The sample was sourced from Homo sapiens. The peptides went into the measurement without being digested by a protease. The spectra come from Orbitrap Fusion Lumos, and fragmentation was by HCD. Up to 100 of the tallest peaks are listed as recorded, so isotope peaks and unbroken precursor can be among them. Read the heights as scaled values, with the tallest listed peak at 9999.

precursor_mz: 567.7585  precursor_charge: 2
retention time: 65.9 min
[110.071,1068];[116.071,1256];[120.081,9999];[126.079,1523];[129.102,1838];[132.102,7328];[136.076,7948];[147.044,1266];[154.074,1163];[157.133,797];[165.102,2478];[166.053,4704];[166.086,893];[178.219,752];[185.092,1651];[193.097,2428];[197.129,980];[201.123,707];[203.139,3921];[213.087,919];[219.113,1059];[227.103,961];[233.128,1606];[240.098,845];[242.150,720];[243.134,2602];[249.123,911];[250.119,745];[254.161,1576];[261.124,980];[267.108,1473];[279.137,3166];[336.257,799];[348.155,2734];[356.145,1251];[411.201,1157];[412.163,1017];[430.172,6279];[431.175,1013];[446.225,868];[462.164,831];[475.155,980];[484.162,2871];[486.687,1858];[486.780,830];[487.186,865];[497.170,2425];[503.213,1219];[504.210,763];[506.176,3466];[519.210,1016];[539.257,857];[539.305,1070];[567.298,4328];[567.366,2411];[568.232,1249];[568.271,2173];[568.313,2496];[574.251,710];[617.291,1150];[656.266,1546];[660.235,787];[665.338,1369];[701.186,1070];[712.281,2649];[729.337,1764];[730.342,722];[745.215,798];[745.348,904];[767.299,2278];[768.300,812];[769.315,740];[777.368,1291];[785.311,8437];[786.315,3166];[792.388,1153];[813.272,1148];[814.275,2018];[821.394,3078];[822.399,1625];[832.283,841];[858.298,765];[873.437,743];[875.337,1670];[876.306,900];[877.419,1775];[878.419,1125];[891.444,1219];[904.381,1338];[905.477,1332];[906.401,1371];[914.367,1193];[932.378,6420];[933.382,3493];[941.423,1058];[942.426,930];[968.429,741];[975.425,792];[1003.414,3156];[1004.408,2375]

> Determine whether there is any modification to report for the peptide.
No.

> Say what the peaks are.
H immonium at 110.071 | F immonium at 120.081 | y1 at 132.102 | Y immonium at 136.076 | y2 at 203.139 | b2 at 267.108 | int. EFA at 348.155 | int. PEE at 356.145 | b3-H2O at 412.163 | b3 at 430.172 | b3 isotope at 431.175 | int. PEEF at 503.213 | int. YPEE at 519.210 | int. PEEFA at 574.251 | b5 at 656.266 | b6-H2O at 767.299 | b6-H2O isotope at 768.300 | b6 at 785.311 | b6 isotope at 786.315 | a7 at 904.381 | b7-H2O at 914.367 | b7 at 932.378 | b7 isotope at 933.382 | a8 at 975.425 | b8 at 1003.414 | b8 isotope at 1004.408

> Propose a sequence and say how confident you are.
1. EHYPEEFAL | very strong, 99%